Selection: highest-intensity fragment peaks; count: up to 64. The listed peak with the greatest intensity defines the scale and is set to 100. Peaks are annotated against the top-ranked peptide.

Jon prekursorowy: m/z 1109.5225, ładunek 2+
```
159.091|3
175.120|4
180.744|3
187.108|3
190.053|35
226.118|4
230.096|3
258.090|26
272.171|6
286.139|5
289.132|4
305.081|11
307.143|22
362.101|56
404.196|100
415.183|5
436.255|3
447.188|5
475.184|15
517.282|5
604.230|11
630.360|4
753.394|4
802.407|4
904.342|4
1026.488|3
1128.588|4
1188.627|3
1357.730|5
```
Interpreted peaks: 187.11: internal SV, 190.05: b1, 230.10: internal PC(cam)-CO, 258.09: internal PC(cam), 286.14: internal DGL, 289.13: y2-H2O, 305.08: b2, 307.14: y2, 362.10: b3, 404.20: y3, 415.18: internal DGLE, 447.19: a4, 475.18: b4, 517.28: y4, 604.23: b5, 630.36: y5, 802.41: y7, 904.34: b8, 1128.59: y10
Likeliest peptide: (ac)-M(ox)DGLEENGSVVQVGDLLPC(cam)K
Reliability: high, 99%
PTMs: acetylation on the N-terminus, oxidation on M1 and carbamidomethylation on C19
Chemical formula: C92H152N24O35S2
Precursor mass error: +0.5 ppm
Cleavages seen: 12 of 19
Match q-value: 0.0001
Protein match: Zinc finger C2HC domain-containing protein 1A (Zc2hc1a, Q8BJH1)
Position in protein: 1-20
Measured neutral mass: 2217.030 Da

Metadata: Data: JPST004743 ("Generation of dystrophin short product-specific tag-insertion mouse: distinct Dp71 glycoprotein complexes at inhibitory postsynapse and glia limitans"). Sample from Mus musculus. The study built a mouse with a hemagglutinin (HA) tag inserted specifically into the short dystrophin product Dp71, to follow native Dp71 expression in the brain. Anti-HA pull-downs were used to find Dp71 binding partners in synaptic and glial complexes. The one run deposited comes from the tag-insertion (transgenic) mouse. Protease used: trypsin. MS instrument: Q Exactive | fragmentation: HCD.